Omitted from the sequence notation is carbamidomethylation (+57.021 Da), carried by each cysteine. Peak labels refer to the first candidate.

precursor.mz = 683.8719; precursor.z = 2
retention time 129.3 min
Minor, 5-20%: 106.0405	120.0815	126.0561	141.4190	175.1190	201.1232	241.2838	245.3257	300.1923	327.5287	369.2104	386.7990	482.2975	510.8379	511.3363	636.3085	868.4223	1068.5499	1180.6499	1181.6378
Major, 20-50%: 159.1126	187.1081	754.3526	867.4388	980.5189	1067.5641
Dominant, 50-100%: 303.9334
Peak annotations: 867.4388: y6, 187.1081: b2, 159.1126: a2, 1067.5641: y8, 754.3526: y5, 980.5189: y7, 369.2104: b4-H2O, 1180.6499: y9, 175.1190: y1, 201.1232: internal-LS, 300.1923: b3, 482.2975: b5-H2O, 120.0815: imm(F)
Rank 1: SVLSILDW[+31.9898]FVR
P(correct): 85%
Not ruled out: -
Formula: C64H99N15O18
Error: -0.0 ppm
Intensity explained: 59%
Cleavages seen: 6 of 10
Precursor neutral mass: 1365.729 Da

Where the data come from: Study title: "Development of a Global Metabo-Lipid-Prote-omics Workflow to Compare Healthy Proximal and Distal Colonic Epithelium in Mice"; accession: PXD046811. Source species: Mus musculus. The sample: genotype: wild type; health: healthy. Digest: trypsin. The instrument in this experiment was Q Exactive HF-X; ions were fragmented by HCD.